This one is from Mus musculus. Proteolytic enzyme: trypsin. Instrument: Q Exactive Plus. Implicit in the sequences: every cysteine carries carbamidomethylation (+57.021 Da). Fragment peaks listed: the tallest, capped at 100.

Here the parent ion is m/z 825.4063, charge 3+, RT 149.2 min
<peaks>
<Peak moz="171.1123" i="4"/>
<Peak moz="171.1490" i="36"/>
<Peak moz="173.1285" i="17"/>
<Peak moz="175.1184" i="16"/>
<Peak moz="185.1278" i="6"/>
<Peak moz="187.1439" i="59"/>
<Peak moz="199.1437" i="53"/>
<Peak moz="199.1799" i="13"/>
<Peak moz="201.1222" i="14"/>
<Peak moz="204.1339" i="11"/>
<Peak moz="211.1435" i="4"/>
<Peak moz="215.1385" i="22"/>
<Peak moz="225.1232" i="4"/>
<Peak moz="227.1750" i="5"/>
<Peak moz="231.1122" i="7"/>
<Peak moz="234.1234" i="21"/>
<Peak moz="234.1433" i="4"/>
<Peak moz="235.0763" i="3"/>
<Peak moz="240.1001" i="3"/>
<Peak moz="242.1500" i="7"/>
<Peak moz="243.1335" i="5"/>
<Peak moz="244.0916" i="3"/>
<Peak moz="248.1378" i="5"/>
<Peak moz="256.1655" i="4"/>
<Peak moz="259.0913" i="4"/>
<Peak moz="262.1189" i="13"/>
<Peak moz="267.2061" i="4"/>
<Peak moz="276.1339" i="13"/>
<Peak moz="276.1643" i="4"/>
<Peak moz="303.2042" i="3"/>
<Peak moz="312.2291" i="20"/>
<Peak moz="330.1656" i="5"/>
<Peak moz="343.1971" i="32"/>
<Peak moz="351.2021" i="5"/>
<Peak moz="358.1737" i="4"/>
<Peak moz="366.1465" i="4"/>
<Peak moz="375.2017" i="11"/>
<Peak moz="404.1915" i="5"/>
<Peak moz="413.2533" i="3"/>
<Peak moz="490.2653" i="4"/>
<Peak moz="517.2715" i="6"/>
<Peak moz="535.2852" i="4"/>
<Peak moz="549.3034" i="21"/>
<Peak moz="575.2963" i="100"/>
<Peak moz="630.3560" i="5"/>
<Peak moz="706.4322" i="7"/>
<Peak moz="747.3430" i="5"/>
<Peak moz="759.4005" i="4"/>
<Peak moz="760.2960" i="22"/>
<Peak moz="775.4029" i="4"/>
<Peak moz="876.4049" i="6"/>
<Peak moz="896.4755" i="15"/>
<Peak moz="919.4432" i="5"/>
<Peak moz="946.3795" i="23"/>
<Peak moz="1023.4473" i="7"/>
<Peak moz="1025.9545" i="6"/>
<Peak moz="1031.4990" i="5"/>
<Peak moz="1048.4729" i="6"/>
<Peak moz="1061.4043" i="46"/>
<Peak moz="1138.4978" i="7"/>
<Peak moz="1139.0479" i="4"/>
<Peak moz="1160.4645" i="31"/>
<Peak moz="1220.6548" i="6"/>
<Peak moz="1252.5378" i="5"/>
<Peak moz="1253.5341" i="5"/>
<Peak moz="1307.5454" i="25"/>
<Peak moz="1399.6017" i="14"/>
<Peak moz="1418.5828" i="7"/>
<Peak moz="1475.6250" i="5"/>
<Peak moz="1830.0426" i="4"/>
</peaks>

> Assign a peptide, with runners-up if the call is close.
VVLLWVNNHFNDFEGDPAMTR [confident]

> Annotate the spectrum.
171.1490: a2
175.1184: y1
199.1437: b2
231.1122: y4-17(2+)
276.1643: y2
312.2291: b3
413.2533: int LLW
575.2963: y5
747.3430: y7
876.4049: y8
1023.4473: y9
1138.4978: y10
1252.5378: y11
1253.5341: y11 M+1
1399.6017: y12